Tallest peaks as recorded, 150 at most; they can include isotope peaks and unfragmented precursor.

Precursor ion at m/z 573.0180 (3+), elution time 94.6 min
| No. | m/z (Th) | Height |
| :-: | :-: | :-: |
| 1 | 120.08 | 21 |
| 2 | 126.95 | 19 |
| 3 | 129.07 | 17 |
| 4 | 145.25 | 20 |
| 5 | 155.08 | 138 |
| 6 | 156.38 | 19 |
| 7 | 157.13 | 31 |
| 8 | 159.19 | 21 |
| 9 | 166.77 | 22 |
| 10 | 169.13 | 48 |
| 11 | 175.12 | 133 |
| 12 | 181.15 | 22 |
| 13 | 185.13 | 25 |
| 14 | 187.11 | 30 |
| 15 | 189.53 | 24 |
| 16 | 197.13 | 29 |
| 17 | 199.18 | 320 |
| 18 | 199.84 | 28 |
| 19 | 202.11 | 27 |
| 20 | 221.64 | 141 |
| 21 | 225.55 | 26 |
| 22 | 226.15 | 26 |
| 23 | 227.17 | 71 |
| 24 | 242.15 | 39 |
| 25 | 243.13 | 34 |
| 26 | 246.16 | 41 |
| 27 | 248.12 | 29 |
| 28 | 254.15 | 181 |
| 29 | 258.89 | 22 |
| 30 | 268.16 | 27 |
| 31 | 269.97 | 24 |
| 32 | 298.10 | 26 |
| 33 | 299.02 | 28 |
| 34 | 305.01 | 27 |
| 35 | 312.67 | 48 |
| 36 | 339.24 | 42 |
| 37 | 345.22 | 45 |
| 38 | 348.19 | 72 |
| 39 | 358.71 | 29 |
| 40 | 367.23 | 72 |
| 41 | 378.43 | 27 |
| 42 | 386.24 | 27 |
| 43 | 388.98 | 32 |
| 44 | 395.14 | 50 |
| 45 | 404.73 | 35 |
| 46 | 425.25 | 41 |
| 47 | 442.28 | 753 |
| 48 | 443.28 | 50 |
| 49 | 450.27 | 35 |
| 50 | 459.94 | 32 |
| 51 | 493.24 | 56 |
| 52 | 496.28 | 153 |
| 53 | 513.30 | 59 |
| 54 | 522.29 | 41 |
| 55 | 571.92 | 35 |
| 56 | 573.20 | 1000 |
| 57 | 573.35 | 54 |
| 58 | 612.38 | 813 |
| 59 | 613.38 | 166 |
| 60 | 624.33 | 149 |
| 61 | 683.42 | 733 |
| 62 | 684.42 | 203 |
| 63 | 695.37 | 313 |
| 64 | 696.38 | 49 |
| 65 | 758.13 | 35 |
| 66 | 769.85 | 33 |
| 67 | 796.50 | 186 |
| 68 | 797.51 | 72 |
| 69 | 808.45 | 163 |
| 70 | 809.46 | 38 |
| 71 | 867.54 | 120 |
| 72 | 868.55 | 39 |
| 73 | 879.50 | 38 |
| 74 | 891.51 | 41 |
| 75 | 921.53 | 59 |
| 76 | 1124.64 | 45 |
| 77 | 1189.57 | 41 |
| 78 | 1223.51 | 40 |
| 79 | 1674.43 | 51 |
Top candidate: LLPGVLEQALAGLPVAR (firm)
Chemical formula: C79H137N21O21
Monoisotopic mass: 1716.0298 Da
Share of listed intensity explained: 63%
Organism: Candidatus Thiodictyon
Residues whose order the peaks leave open: P3-L6, E7-Q8, G12-L13
Labelled peaks: internal AG at 129.07, internal PG at 155.08, internal AL-CO at 157.13, internal PV-CO at 169.13, y1 at 175.12, internal AL at 185.13, internal PV at 197.13, a2 at 199.18, y4^2 at 221.64, b2 at 227.17, internal LAG at 242.15, internal LE at 243.13, y2 at 246.16, internal PGV at 254.15, internal LPG at 268.16, y3 at 345.22, internal LPGV at 367.23, y4-NH3 at 425.25, y4 at 442.28, y4 13C at 443.28, internal PGVLE at 496.28, y6 at 612.38, y6 13C at 613.38, internal PGVLEQ at 624.33, y7 at 683.42, y7 13C at 684.42, y8 at 796.50, y8 13C at 797.51, y9 at 867.54, y9 13C at 868.55, b9 at 921.53, y11 at 1124.64

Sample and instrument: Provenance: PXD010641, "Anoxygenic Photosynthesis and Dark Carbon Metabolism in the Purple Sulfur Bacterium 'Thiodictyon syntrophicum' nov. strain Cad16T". The sample was sourced from Candidatus Thiodictyon syntrophicum str. Cad16. Protein digestion was performed with trypsin. Instrument = Q Exactive; fragmentation = HCD.